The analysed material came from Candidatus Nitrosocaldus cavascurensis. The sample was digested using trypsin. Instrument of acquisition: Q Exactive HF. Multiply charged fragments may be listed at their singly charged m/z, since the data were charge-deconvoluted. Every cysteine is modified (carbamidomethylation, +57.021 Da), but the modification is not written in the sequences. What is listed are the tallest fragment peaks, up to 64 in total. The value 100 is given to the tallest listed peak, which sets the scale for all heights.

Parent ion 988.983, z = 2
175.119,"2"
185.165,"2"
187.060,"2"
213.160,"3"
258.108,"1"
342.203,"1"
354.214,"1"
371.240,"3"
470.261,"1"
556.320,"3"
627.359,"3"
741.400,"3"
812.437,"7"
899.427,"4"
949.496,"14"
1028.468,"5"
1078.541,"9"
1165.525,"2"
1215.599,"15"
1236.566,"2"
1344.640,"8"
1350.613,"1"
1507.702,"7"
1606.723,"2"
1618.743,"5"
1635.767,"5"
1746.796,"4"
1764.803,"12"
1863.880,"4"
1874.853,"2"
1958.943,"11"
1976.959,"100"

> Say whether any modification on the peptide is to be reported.
No, none to report.

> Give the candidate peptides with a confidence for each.
#1 IVEQYEHEHANAGGAPVR, 99%

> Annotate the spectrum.
y1 175.119
a2 185.165
b2 213.160
int EQ 258.108
b3 342.203
y3-17 354.214
y3 371.240
b4 470.261
y6 556.320
y7 627.359
y8 741.400
y9 812.437
b7 899.427
y10 949.496
b8 1028.468
y11 1078.541
b9 1165.525
y12 1215.599
b10 1236.566
y13 1344.640
b11 1350.613
y14 1507.702
b15 1606.723
y15-17 1618.743
y15 1635.767
y16-18 1746.796
y16 1764.803
y17 1863.880
precursor 1976.959

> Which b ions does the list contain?
b2, b3, b4, b7, b8, b9, b10, b11 and b15.